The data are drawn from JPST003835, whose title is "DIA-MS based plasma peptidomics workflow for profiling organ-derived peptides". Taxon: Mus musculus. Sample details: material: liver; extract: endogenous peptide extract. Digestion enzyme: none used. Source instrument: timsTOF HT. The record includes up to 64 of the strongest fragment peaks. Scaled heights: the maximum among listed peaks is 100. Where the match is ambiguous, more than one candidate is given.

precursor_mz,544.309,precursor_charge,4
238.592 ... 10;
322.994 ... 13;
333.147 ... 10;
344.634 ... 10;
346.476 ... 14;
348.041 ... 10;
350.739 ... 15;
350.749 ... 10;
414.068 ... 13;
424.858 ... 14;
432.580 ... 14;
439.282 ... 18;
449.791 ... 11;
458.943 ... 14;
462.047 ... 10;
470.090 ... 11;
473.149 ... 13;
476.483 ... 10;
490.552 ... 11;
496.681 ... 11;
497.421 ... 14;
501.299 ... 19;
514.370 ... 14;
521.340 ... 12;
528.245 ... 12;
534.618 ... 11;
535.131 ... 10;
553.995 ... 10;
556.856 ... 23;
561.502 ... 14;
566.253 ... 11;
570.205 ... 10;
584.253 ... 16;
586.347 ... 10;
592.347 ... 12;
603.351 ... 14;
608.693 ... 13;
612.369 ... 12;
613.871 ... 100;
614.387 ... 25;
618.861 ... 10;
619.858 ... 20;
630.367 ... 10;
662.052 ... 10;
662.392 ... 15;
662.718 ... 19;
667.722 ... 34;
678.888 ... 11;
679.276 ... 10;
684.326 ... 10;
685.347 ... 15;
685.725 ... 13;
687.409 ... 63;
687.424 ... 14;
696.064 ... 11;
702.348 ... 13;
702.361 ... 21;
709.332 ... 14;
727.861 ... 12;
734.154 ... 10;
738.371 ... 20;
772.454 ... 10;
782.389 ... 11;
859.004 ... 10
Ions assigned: 514.370: y4 | 521.340: y9++ | 556.856: y10++ | 613.871: y11++ | 667.722: y18+++ | 678.888: y12-NH3++ | 684.326: b6-H2O | 687.409: y12++ | 702.348: b6 | 738.371: b13++ | 772.454: y14++
Suggested sequence: [+42.0106]-MDLKTAVFNAARDGKLRLL, very high, 99%
Modifications: acetylation on the N-terminus; Calculated monoisotopic mass: 2173.2041 Da; Intensity explained: 31%; Bond coverage: 9 of 18; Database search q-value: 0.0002; Species: Mus musculus; Order not fixed by the main ion series: D2-T5, A11-D13, G14-K15, L16-L19